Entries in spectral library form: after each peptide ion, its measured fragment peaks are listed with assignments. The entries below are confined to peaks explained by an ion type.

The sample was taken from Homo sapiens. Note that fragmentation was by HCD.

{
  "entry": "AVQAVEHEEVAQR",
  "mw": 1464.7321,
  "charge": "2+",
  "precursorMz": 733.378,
  "mz": [143.1184, 171.1132, 175.1196, 200.1039, 299.1722, 303.1773, 370.2096, 374.2148, 434.7228, 452.2565, 469.2779, 473.2846, 575.2911, 584.2932, 598.3157, 602.3265, 639.3146, 639.8120, 648.3217, 724.8630, 731.3704, 868.4307, 979.4572, 993.4736, 997.4717, 1096.5400, 1167.5747],
  "i": [12, 20, 12, 13, 82, 7, 75, 10, 8, 29, 20, 22, 7, 18, 6, 30, 25, 65, 24, 20, 48, 80, 9, 8, 100, 56, 39],
  "ion": ["a2", "b2", "y1", "int QA", "b3", "y2", "b4", "y3", "y7^2", "b5-17", "b5", "y4", "y10-18^2", "y10^2", "b6", "y5", "y11-18^2", "y11-17^2", "y11^2", "p-17^2", "y6", "y7", "y8-18", "b9", "y8", "y9", "y10"]
}
Reliability: very high

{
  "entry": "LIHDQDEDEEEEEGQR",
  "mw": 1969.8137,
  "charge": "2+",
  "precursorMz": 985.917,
  "mz": [110.0717, 175.1194, 199.1811, 251.1507, 253.0939, 346.2230, 360.2006, 364.2343, 381.1519, 479.2643, 489.2401, 496.1812, 607.3192, 618.2836, 722.3549, 747.3243, 863.8205, 864.3233, 872.8301, 876.3669, 976.9102, 977.4022, 1005.4109, 1120.4371, 1249.4813, 1250.4835, 1364.5061, 1475.5360, 1492.5813, 1493.5776, 1607.5820],
  "i": [19, 3, 2, 3, 13, 7, 12, 29, 3, 13, 9, 6, 6, 4, 3, 4, 10, 13, 100, 7, 10, 16, 13, 4, 11, 11, 15, 7, 7, 9, 27],
  "ion": ["imm H", "y1", "a2", "int IH", "int HD", "b3-18", "y3", "b3", "int HDQ", "b4", "y4", "int HDQD", "b5", "y5", "b6", "y6", "y14-18^2", "y14-17^2", "y14^2", "y7", "p-18^2", "p-17^2", "y8", "y9", "y10", "y10 isotope", "y11", "y12-17", "y12", "y12 isotope", "y13"]
}
Reliability: very high

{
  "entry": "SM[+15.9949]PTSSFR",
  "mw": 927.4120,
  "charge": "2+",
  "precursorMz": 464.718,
  "mz": [120.0820, 171.0779, 171.1147, 175.1205, 199.1095, 235.0766, 322.1895, 347.6823, 409.2216, 432.7178, 496.2554, 579.2933, 597.3029, 676.3456, 677.3361, 694.3573],
  "i": [2, 3, 1, 4, 2, 11, 1, 12, 2, 6, 7, 1, 8, 7, 6, 100],
  "ion": ["imm F", "b2-64", "int PT-28", "y1", "int PT", "b2", "y2", "y6^2", "y3", "p-64^2", "y4", "y5-18", "y5", "y6-18", "y6-17", "y6"]
}
Reliability: very high